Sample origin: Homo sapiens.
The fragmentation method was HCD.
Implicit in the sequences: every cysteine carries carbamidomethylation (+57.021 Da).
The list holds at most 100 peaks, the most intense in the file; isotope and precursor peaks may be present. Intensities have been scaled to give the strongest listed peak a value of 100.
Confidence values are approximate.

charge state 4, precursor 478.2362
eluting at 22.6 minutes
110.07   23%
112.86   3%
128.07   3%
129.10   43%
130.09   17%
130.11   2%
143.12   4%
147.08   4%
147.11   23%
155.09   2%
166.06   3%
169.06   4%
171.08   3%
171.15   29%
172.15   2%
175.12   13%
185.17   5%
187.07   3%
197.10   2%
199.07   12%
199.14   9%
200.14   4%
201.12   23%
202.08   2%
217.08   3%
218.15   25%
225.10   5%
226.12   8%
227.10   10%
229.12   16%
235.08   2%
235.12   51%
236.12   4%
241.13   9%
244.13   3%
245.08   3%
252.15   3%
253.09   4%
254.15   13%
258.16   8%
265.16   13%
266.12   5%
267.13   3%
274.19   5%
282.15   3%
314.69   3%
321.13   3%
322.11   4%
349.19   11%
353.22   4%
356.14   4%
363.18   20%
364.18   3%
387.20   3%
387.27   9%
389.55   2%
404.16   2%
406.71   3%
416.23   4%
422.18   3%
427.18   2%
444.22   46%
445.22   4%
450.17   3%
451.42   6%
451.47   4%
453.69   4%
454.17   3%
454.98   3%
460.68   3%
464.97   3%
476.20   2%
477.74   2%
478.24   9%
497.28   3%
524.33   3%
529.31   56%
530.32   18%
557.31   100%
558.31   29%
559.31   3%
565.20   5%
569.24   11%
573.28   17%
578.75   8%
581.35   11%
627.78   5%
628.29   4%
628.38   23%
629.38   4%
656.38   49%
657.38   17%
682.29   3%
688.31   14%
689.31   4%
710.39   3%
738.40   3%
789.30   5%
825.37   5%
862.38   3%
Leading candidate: [+42.0106]-SKEGIVVESNHDSHMAK
Confidence: fairly high
Modified residues: acetylation on the N-terminus
Elemental formula: C79H128N24O29S
Mass error: +8.2 ppm
Bond coverage: 7 of 16
Taxon: Homo sapiens
Measured neutral mass: 1908.916 Da
Peak labels:
110.07 imm H
129.10 y1-H2O
130.09 y1-NH3
130.11 y1-H2O 13C
147.11 y1
200.14 y2-H2O
201.12 y2-NH3
218.15 y2
349.19 y3
356.14 int(SHM)
427.18 b4-NH3
454.17 int(SNHD)
569.24 y10-H2O++
573.28 y5
627.78 y11++
628.29 y11++ 13C
688.31 y6
689.31 y6 13C
738.40 b7-NH3
825.37 y7